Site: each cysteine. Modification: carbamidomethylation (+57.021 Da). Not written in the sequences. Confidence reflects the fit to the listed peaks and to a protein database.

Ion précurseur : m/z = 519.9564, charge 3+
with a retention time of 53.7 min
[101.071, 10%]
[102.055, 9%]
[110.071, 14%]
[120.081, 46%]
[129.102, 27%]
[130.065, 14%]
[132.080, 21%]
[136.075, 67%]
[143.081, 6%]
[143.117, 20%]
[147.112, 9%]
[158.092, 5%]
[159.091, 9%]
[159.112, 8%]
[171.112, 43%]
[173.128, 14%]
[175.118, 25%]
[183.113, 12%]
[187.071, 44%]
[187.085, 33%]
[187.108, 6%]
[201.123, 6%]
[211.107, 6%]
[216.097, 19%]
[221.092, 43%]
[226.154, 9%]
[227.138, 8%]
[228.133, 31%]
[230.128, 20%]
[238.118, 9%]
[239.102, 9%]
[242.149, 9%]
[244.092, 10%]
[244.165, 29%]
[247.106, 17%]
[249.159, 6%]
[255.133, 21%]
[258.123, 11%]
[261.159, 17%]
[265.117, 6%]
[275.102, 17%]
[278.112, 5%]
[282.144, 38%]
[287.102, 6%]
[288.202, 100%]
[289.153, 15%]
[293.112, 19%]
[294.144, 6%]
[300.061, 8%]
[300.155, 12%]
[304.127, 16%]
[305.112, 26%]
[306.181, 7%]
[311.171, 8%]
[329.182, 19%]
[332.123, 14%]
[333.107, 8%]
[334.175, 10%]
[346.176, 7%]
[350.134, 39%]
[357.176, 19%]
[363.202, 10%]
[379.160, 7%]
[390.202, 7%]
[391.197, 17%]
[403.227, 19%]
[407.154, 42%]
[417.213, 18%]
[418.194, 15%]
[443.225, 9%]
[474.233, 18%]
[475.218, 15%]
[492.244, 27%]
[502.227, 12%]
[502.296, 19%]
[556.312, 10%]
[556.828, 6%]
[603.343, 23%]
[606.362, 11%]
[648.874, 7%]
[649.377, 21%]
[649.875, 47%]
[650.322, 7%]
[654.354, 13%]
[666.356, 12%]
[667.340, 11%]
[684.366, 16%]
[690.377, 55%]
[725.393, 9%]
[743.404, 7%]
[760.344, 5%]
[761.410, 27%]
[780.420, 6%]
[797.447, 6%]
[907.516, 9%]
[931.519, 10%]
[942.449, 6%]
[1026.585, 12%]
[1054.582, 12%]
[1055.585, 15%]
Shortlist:
1. LNTNIAGLASTVDIR, probability 0.99
Chemical formula: C66H116N20O23
Explained intensity: 25%
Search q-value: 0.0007
Ions assigned: 175.12 [y1+] | 288.20 [y2+] | 403.23 [y3+] | 502.30 [y4+] | 603.34 [y5+] | 690.38 [y6+] | 761.41 [y7+] | 931.52 [y9+] | 228.13 [b2+] | 329.18 [b3+] | 443.23 [b4+] | 556.31 [b5+] | 684.37 [b7+] | 797.45 [b8+] | 158.09 [y1-NH3+] | 743.40 [y7-H2O+] | 211.11 [b2-NH3+] | 311.17 [b3-H2O+] | 666.36 [b7-H2O+] | 667.34 [b7-NH3+] | 780.42 [b8-NH3+] | 242.15 [IAG internal]

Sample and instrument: The digest was prepared with trypsin. Acquisition instrument: Q Exactive HF-X.